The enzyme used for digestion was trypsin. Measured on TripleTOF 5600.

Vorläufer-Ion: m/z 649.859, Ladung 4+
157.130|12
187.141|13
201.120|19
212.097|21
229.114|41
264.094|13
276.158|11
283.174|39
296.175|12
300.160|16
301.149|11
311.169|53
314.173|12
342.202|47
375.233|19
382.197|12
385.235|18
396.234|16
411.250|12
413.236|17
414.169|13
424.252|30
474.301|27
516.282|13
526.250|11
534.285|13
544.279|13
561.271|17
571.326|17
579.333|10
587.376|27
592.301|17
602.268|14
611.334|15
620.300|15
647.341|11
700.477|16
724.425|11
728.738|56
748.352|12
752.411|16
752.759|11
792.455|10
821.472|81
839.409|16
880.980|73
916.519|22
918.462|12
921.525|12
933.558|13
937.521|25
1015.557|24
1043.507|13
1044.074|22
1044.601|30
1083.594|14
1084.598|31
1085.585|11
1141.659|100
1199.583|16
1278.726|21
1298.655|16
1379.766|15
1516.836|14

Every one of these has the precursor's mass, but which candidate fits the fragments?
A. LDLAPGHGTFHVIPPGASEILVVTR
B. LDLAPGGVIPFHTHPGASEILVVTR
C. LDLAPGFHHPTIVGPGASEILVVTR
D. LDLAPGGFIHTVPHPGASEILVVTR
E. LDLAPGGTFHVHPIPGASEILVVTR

It's B: LDLAPGGVIPFHTHPGASEILVVTR.

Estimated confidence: 0.99
Annotated peaks:
375.23 → y3
474.30 → y4
587.38 → y5
700.48 → y6
1044.60 → y10
1141.66 → y11
571.33 → y11(2+)
1278.73 → y12
1379.77 → y13
1516.84 → y14
880.98 → y16(2+)
937.52 → y17(2+)
1015.56 → y19(2+)
1044.07 → y20(2+)
728.74 → y21(3+)
752.41 → y22(3+)
229.11 → b2
342.20 → b3
413.24 → b4
933.56 → b10
1083.59 → y21-H2O(2+)
201.12 → a2
311.17 → internal PGGV
424.25 → internal PGGVI